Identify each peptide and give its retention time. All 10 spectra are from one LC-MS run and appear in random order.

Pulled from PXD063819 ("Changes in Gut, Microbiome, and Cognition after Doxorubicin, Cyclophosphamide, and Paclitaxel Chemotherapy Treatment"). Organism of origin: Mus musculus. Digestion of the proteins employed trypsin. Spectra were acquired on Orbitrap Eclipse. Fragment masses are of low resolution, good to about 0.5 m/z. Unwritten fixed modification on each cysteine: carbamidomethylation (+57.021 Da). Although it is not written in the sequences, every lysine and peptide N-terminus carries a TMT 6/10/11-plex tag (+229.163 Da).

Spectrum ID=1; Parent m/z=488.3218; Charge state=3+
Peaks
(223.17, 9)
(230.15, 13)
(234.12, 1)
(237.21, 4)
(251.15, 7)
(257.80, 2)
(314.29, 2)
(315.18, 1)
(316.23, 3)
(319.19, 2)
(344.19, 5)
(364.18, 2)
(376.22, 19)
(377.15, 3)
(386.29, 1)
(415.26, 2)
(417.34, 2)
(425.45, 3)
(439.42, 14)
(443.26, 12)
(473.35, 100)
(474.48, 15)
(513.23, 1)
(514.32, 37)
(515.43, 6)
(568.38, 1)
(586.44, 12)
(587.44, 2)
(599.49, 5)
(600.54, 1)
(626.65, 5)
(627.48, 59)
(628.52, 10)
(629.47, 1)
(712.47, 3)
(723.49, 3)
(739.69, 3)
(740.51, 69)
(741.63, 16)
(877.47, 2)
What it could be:
  NVAILHLPK | 99%
Peaks accounted for:
m/z 237.21: y2(2+)
m/z 316.23: a1
m/z 344.19: b1
m/z 376.22: y1
m/z 377.15: y1 13C
m/z 415.26: a2
m/z 439.42: b6(2+)
m/z 443.26: b2
m/z 473.35: y2
m/z 474.48: y2 13C
m/z 514.32: b3
m/z 515.43: b3 13C
m/z 586.44: y3
m/z 587.44: y3 13C
m/z 627.48: b4
m/z 628.52: b4 13C
m/z 723.49: y4
m/z 740.51: b5
m/z 741.63: b5 13C
RT: 35.7 min

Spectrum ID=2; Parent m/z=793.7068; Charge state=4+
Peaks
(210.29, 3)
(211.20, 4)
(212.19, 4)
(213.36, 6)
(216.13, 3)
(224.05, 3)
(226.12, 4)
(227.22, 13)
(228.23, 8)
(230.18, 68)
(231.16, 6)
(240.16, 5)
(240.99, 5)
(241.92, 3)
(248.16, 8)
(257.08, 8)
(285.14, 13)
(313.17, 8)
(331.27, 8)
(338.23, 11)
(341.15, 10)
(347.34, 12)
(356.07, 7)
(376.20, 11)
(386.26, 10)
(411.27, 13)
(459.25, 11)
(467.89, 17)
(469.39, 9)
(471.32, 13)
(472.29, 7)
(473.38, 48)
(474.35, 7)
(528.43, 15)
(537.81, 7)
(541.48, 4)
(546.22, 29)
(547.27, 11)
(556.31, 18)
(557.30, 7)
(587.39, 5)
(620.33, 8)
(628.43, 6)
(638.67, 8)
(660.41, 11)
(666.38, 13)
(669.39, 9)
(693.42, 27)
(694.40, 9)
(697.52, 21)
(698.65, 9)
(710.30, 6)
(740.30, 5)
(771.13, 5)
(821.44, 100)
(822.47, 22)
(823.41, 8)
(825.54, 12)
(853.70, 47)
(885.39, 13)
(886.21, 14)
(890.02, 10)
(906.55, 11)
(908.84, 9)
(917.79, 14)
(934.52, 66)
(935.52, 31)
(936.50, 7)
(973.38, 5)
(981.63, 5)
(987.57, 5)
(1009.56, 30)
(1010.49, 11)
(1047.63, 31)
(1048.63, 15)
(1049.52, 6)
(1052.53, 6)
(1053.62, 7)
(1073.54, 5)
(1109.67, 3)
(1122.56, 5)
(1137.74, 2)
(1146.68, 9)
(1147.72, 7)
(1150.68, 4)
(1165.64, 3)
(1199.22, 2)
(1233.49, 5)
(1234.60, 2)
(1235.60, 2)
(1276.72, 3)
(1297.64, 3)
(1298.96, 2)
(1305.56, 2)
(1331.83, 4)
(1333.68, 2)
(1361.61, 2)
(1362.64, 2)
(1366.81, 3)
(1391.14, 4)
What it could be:
  TQSFQLIVQGAPELKPNEIM(+15.99)PK | 99%
Peaks accounted for:
m/z 230.18: b2(2+)
m/z 331.27: b1
m/z 347.34: b4(2+)
m/z 376.20: y1
m/z 411.27: b5(2+)
m/z 459.25: b2
m/z 467.89: b6(2+)
m/z 473.38: y2
m/z 474.35: y2 13C
m/z 546.22: b3
m/z 547.27: b3 13C
m/z 620.33: y3
m/z 666.38: b10(2+)
m/z 693.42: b4
m/z 694.40: b4 13C
m/z 821.44: b5
m/z 822.47: b5 13C
m/z 885.39: y11(2+)
m/z 906.55: a6
m/z 934.52: b6
m/z 935.52: b6 13C
m/z 1047.63: b7
m/z 1048.63: b7 13C
m/z 1073.54: y7
m/z 1146.68: b8
m/z 1147.72: b8 13C
m/z 1276.72: b19(2+)
m/z 1331.83: b10
RT: 49.0 min

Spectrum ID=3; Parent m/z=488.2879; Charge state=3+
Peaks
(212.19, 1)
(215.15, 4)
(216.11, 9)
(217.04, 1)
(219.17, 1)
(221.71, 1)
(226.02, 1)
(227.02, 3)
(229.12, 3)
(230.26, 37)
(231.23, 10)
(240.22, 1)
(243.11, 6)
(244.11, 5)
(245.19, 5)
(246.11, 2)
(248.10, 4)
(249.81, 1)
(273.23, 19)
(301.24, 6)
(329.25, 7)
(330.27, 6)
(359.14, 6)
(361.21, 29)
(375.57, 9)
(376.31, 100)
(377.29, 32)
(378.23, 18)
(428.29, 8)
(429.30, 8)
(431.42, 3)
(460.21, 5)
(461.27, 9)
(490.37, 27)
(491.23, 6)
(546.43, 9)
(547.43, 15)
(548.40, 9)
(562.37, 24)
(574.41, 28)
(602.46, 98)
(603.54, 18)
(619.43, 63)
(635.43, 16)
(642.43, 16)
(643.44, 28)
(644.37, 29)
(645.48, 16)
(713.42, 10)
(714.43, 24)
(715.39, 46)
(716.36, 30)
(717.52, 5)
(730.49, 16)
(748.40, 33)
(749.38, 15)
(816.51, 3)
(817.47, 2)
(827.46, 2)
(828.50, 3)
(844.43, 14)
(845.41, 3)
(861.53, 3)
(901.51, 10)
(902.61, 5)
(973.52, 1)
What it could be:
  MQILEGWK | 99%
Peaks accounted for:
m/z 361.21: b1
m/z 376.31: y1
m/z 377.29: y1 13C
m/z 431.42: y5(2+)
m/z 461.27: a2
m/z 562.37: y2
m/z 574.41: a3
m/z 602.46: b3
m/z 603.54: b3 13C
m/z 619.43: y3
m/z 715.39: b4
m/z 748.40: y4
m/z 749.38: y4 13C
m/z 827.46: b5-17
m/z 844.43: b5
m/z 845.41: b5 13C
m/z 861.53: y5
m/z 901.51: b6
m/z 902.61: b6 13C
RT: 50.2 min

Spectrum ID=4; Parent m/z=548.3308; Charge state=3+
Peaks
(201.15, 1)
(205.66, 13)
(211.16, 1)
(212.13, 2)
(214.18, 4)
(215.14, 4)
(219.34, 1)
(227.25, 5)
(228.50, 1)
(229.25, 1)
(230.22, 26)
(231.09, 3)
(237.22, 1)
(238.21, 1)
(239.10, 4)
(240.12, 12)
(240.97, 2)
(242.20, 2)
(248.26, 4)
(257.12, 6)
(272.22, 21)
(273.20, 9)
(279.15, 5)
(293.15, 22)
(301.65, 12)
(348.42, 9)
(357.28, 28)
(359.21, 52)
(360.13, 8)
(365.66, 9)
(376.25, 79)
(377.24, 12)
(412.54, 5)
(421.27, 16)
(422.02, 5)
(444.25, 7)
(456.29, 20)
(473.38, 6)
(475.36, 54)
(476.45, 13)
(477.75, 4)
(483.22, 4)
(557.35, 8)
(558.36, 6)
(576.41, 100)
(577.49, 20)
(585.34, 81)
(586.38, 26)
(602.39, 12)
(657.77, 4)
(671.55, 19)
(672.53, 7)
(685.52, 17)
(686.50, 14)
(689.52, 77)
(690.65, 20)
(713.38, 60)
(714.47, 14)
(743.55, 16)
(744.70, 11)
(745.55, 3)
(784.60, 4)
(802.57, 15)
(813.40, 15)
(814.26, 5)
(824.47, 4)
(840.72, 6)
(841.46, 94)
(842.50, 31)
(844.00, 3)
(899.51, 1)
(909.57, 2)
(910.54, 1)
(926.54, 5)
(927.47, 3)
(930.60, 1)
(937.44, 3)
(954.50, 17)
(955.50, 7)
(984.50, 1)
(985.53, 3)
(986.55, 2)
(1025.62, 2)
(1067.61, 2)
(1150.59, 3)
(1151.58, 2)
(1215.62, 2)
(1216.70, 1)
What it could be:
  EPEQQILTVK | 99%
Peaks accounted for:
m/z 293.15: b3(2+)
m/z 357.28: b4(2+)
m/z 359.21: b1
m/z 360.13: b1 13C
m/z 376.25: y1
m/z 377.24: y1 13C
m/z 421.27: b5(2+)
m/z 456.29: b2
m/z 475.36: y2
m/z 476.45: y2 13C
m/z 477.75: b6(2+)
m/z 557.35: a3
m/z 576.41: y3
m/z 577.49: y3 13C
m/z 585.34: b3
m/z 586.38: b3 13C
m/z 671.55: y4-18
m/z 689.52: y4
m/z 690.65: y4 13C
m/z 713.38: b4
m/z 714.47: b4 13C
m/z 784.60: y5-18
m/z 802.57: y5
m/z 841.46: b5
m/z 842.50: b5 13C
m/z 930.60: y6
m/z 954.50: b6
m/z 955.50: b6 13C
m/z 1067.61: b7
RT: 34.3 min

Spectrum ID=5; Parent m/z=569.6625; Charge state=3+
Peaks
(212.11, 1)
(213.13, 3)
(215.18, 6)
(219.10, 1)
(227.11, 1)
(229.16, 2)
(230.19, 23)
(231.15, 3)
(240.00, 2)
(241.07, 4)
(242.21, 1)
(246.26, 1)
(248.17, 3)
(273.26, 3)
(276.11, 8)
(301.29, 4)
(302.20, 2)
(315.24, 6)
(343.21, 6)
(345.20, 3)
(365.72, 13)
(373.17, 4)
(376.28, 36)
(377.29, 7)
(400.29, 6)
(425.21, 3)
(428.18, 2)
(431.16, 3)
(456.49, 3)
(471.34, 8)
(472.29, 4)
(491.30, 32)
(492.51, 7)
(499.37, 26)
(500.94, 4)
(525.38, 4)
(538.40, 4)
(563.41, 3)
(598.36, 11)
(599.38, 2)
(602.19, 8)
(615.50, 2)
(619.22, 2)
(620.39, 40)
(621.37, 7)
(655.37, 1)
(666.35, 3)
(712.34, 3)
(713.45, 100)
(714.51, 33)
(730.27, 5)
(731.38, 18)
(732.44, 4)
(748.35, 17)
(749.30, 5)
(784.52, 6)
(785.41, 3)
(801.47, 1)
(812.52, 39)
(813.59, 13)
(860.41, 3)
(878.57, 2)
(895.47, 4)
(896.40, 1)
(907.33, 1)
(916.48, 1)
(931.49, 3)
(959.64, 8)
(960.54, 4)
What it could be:
  LGVVDVFQEDK | 99%
Peaks accounted for:
m/z 315.24: a1
m/z 343.21: b1
m/z 376.28: y1
m/z 377.29: y1 13C
m/z 400.29: b2
m/z 471.34: a3 or b7-18(2+)
m/z 491.30: y2
m/z 499.37: b3
m/z 598.36: b4
m/z 599.38: b4 13C
m/z 620.39: y3
m/z 621.37: y3 13C
m/z 666.35: b10(2+)
m/z 713.45: b5
m/z 714.51: b5 13C
m/z 731.38: y4-17
m/z 732.44: y4-17 13C
m/z 748.35: y4
m/z 749.30: y4 13C
m/z 812.52: b6
m/z 813.59: b6 13C
m/z 895.47: y5
m/z 896.40: y5 13C
m/z 959.64: b7
m/z 960.54: b7 13C
RT: 49.6 min

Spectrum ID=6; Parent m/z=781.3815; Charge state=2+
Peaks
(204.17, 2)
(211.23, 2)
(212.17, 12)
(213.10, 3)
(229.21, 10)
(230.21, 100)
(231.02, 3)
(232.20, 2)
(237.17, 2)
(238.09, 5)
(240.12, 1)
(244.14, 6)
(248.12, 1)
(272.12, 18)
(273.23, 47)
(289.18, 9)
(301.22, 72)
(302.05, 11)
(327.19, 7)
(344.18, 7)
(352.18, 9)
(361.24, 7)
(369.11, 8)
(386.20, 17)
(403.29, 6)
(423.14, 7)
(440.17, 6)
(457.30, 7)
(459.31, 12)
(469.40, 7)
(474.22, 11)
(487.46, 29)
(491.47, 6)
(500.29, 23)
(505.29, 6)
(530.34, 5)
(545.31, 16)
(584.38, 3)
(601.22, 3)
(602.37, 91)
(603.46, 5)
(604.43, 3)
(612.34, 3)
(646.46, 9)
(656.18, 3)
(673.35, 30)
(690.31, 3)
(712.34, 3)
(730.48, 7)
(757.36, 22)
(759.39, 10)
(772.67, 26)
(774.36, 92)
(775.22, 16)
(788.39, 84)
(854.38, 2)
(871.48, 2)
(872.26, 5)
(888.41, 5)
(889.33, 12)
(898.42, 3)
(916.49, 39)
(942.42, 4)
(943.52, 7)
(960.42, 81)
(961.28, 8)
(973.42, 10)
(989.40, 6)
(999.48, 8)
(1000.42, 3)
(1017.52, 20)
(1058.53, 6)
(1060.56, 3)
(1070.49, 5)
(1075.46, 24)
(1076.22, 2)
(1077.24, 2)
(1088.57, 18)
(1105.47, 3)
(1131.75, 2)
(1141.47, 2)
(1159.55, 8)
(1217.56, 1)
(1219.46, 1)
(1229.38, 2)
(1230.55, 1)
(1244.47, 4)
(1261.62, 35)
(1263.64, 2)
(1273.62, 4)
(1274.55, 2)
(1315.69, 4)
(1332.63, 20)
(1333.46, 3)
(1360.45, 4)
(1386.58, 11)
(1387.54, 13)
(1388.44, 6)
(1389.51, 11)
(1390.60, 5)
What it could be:
  AWDADQTAANNR | 99%
Peaks accounted for:
m/z 272.12: y2-17
m/z 273.23: a1
m/z 289.18: y2
m/z 301.22: b1
m/z 386.20: y3-17
m/z 403.29: y3
m/z 457.30: y4-17
m/z 459.31: a2
m/z 469.40: b2-18
m/z 474.22: y4
m/z 487.46: b2
m/z 545.31: y5
m/z 584.38: b3-18
m/z 602.37: b3
m/z 603.46: b3 13C
m/z 646.46: y6
m/z 673.35: b4
m/z 757.36: y7-17
m/z 772.67: precursor-18(2+)
m/z 774.36: y7
m/z 775.22: y7 13C
m/z 788.39: b5
m/z 871.48: y8-18
m/z 888.41: a6
m/z 889.33: y8
m/z 898.42: b6-18
m/z 916.49: b6
m/z 942.42: y9-18
m/z 943.52: y9-17
m/z 960.42: y9
m/z 961.28: y9 13C
m/z 999.48: b7-18
m/z 1017.52: b7
m/z 1058.53: y10-17
m/z 1060.56: a8
m/z 1070.49: b8-18
m/z 1075.46: y10
m/z 1088.57: b8
m/z 1159.55: b9
m/z 1244.47: y11-17
m/z 1261.62: y11
m/z 1273.62: b10
m/z 1274.55: b10 13C
m/z 1387.54: b11
m/z 1388.44: b11 13C
RT: 19.3 min

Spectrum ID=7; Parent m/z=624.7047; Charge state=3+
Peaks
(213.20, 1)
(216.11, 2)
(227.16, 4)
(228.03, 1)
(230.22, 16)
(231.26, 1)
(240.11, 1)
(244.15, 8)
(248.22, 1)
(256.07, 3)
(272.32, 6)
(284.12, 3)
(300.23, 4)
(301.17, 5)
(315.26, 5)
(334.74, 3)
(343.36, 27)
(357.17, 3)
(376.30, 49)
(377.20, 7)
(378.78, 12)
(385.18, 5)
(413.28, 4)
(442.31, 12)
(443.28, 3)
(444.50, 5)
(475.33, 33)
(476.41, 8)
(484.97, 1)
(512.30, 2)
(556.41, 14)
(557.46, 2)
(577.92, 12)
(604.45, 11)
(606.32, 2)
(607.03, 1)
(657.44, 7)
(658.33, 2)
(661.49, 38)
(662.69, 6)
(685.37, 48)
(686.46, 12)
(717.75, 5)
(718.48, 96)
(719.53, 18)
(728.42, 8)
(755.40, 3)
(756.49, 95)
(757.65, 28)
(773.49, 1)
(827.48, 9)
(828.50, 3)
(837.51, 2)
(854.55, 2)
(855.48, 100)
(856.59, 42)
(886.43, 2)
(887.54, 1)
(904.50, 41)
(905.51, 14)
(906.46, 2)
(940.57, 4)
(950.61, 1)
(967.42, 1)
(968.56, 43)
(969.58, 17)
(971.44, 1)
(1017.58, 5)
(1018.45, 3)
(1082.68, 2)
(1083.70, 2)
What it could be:
  IVNEAVIWGGEVK | 99%
Peaks accounted for:
m/z 315.26: a1
m/z 343.36: b1
m/z 376.30: y1
m/z 377.20: y1 13C
m/z 378.78: b5(2+)
m/z 442.31: b2
m/z 443.28: b2 13C
m/z 475.33: y2
m/z 476.41: y2 13C
m/z 556.41: b3
m/z 557.46: b3 13C
m/z 577.92: b8(2+)
m/z 604.45: y3
m/z 606.32: b9(2+)
m/z 657.44: a4
m/z 661.49: y4
m/z 685.37: b4
m/z 686.46: b4 13C
m/z 718.48: y5
m/z 719.53: y5 13C
m/z 728.42: a5
m/z 756.49: b5
m/z 757.65: b5 13C
m/z 855.48: b6
m/z 856.59: b6 13C
m/z 904.50: y6
m/z 905.51: y6 13C
m/z 968.56: b7
m/z 969.58: b7 13C
m/z 1017.58: y7
m/z 1018.45: y7 13C
RT: 51.1 min

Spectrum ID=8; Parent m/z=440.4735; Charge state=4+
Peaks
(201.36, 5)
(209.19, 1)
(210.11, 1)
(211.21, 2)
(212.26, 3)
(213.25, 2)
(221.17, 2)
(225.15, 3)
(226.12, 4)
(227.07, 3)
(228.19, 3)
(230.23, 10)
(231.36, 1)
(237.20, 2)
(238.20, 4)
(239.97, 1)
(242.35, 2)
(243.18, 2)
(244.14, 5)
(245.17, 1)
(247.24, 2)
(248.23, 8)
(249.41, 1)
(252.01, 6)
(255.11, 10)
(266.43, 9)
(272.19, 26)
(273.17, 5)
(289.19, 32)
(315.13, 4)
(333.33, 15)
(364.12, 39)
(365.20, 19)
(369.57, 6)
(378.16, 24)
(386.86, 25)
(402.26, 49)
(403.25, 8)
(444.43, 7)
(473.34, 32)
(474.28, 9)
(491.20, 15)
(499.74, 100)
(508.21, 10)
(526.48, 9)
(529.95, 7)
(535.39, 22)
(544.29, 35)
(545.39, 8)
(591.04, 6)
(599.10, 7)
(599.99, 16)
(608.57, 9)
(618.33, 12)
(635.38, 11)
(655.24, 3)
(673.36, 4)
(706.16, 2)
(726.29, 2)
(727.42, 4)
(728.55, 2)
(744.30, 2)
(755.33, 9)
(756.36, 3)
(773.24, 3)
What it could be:
  QNYHQDAEAAINR | 99%
Peaks accounted for:
m/z 272.19: y2-17
m/z 289.19: y2
m/z 386.86: b4(2+)
m/z 402.26: y3
m/z 403.25: y3 13C
m/z 473.34: y4
m/z 474.28: y4 13C
m/z 508.21: b6(2+)
m/z 544.29: y5
m/z 545.39: y5 13C
m/z 608.57: b8(2+)
m/z 618.33: b3-17
m/z 635.38: b3
m/z 673.36: y6
m/z 755.33: b4-17
m/z 756.36: b4-17 13C
RT: 13.0 min

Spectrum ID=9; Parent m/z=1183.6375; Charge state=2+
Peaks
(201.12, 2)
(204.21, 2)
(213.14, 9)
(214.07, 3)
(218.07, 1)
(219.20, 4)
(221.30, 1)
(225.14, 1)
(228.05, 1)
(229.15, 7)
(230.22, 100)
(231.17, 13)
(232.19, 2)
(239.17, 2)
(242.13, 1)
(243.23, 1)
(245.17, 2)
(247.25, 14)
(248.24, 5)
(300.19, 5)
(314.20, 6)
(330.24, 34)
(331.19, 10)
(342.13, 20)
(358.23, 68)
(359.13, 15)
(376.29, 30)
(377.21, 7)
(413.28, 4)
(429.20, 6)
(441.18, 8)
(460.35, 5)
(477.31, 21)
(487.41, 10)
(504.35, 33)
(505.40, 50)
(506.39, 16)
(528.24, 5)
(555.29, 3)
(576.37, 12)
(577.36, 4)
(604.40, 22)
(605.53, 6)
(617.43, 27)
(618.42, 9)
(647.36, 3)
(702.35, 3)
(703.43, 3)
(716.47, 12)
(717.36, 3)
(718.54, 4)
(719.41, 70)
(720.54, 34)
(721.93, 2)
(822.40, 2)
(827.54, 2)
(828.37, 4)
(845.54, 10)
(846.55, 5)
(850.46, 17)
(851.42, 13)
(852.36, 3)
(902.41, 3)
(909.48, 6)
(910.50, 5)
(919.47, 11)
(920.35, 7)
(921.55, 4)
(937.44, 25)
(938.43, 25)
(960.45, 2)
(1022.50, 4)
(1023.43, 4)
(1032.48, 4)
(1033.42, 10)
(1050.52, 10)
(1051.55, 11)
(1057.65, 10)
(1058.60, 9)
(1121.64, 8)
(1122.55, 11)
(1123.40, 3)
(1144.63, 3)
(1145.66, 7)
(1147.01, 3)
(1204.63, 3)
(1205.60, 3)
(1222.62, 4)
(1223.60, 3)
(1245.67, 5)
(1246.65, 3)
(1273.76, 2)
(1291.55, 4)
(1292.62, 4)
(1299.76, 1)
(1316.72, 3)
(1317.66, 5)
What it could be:
  QFVDMSLATSPDEVLQK | 99%
Peaks accounted for:
m/z 330.24: a1
m/z 358.23: b1
m/z 359.13: b1 13C
m/z 376.29: y1
m/z 377.21: y1 13C
m/z 477.31: a2
m/z 487.41: y2-17 or b2-18
m/z 504.35: y2
m/z 505.40: b2
m/z 506.39: b2 13C
m/z 576.37: a3
m/z 604.40: b3
m/z 605.53: b3 13C
m/z 617.43: y3
m/z 618.42: y3 13C
m/z 702.35: b4-17
m/z 716.47: y4
m/z 717.36: y4 13C
m/z 719.41: b4
m/z 720.54: b4 13C
m/z 822.40: a5
m/z 827.54: y5-18
m/z 845.54: y5
m/z 846.55: y5 13C
m/z 850.46: b5
m/z 909.48: a6
m/z 919.47: b6-18
m/z 937.44: b6
m/z 960.45: y6
m/z 1022.50: a7
m/z 1032.48: b7-18
m/z 1033.42: b7-17
m/z 1050.52: b7
m/z 1057.65: y7
m/z 1058.60: y7 13C
m/z 1121.64: b8
m/z 1144.63: y8
m/z 1204.63: b9-18
m/z 1205.60: b9-17
m/z 1222.62: b9
m/z 1223.60: b9 13C
m/z 1245.67: y9
m/z 1246.65: y9 13C
m/z 1292.62: b10-17
m/z 1299.76: y10-17
m/z 1316.72: y10
RT: 53.3 min

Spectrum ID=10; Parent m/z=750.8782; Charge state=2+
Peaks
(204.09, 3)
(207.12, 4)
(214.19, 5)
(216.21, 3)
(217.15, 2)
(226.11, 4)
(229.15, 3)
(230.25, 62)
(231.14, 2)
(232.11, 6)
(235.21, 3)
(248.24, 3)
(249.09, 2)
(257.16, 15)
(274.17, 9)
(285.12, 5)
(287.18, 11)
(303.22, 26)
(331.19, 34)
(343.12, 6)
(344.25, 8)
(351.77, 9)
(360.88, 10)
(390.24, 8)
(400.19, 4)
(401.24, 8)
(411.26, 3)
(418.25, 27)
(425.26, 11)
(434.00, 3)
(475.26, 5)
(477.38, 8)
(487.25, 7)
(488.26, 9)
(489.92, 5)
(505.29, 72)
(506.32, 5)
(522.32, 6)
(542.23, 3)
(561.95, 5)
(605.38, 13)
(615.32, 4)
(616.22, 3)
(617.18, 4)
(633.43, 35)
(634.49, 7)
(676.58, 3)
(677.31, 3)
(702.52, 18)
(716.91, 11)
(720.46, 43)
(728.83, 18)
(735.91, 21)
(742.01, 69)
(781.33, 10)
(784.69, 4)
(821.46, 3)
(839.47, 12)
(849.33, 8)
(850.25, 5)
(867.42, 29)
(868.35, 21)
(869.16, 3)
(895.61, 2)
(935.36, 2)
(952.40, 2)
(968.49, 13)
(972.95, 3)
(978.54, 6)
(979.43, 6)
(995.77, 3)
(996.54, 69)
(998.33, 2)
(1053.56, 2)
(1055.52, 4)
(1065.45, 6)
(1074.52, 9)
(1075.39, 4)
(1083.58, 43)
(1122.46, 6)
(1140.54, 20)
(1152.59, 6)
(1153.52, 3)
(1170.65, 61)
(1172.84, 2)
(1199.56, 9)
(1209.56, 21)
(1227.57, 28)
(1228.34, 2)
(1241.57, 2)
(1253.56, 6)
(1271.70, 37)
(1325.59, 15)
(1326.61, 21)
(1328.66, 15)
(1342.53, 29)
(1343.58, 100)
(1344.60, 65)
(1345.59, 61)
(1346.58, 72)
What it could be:
  TSSQSFESGSVR | 99%
Peaks accounted for:
m/z 257.16: y2-17
m/z 274.17: y2
m/z 303.22: a1
m/z 331.19: b1
m/z 343.12: y3-18
m/z 344.25: y3-17
m/z 390.24: a2
m/z 418.25: y4 or b2
m/z 477.38: a3
m/z 488.26: y5-17 or b3-17
m/z 505.29: y5 or b3
m/z 605.38: a4
m/z 615.32: b4-18
m/z 633.43: b4
m/z 634.49: b4 13C
m/z 702.52: b5-18
m/z 720.46: b5
m/z 742.01: precursor-18(2+)
m/z 781.33: y7
m/z 839.47: a6
m/z 867.42: b6
m/z 968.49: a7
m/z 996.54: y9 or b7
m/z 1055.52: a8
m/z 1083.58: y10
m/z 1122.46: b9-18
m/z 1140.54: b9
m/z 1152.59: y11-18
m/z 1170.65: y11
m/z 1199.56: a10
m/z 1209.56: b10-18
m/z 1227.57: b10
m/z 1326.61: b11
RT: 16.5 min